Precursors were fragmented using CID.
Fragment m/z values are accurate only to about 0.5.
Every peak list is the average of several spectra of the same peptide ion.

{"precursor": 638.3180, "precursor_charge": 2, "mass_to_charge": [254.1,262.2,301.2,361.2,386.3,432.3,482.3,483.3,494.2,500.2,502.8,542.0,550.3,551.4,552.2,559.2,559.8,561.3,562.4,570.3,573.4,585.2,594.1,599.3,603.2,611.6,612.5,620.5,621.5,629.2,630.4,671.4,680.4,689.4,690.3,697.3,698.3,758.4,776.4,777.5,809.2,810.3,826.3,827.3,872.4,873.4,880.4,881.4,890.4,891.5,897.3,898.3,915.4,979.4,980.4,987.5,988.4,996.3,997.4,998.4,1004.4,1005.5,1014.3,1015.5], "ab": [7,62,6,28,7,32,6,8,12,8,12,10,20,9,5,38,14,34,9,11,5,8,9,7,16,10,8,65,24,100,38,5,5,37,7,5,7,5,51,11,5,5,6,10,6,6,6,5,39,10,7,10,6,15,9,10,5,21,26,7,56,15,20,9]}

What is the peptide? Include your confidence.
ASINNSQEAVSR [confident]

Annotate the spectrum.
629.2 = prec-H2O(2+), 262.2 = y2, 1004.4 = y9, 776.4 = y7, 890.4 = y8, 559.2 = y10(2+), 689.4 = y6, 561.3 = y5, 432.3 = y4, 361.2 = y3, 997.4 = b10-NH3, 550.3 = y10-H2O(2+), 1005.5 = y9 isotope, 502.8 = y9(2+), 777.5 = y7 isotope, 570.3 = b6-NH3, 891.5 = y8 isotope, 898.3 = b9-NH3, 827.3 = b8-NH3, 562.4 = y5 isotope, 500.2 = b5, 483.3 = b5-NH3, 690.3 = y6 isotope, 698.3 = b7-NH3, 998.4 = b10-NH3 isotope, 254.1 = b3-H2O, 386.3 = b4, 873.4 = y8-NH3, 482.3 = b5-H2O, 826.3 = b8-H2O, 872.4 = y8-H2O, 915.4 = b9, 697.3 = b7-H2O, 758.4 = y7-H2O, 671.4 = y6-H2O

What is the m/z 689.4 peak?
m/z 689.4 is identified as y6, representing the last 6 residues (QEAVSR), charge 1+.

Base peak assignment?
Ion prec-H2O(2+) is the peak at m/z 629.2: the whole peptide after loss of water.

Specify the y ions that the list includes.
y2, y3, y4, y5, y6, y7, y8, y9 and y10.

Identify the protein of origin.
Sulfite reductase [NADPH] subunit beta (sir1, Q1K9C2), residues 5 to 16.